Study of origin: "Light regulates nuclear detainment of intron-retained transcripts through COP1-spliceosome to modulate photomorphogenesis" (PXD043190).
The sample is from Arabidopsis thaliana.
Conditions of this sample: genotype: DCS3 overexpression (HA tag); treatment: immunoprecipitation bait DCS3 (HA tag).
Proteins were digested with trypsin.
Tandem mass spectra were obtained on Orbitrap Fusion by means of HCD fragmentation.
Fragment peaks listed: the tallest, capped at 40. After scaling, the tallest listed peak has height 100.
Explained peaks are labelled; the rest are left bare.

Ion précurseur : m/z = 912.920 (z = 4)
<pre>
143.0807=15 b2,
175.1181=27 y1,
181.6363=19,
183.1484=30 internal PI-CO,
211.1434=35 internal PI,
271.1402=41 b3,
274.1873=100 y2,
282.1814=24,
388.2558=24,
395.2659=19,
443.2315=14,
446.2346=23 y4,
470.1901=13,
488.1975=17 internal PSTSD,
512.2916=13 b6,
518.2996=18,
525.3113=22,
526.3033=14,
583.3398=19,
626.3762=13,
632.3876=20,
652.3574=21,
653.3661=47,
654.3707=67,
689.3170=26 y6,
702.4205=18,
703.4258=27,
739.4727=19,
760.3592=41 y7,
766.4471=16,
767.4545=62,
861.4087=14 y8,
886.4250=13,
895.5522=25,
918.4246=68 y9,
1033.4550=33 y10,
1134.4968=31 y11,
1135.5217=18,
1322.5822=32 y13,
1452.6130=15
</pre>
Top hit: AAQLGAGTLDEEPSTSDASSPIVESTTDGTANEGDVR
Conf.: 0.90
Modified residues: none
Matched intensity: 49%
Bond coverage: 13 of 36
Measured neutral mass: 3647.651 Da
Order taken from the database: L4-A6, G7-E24, S25-T26, N32-E33, G34-D35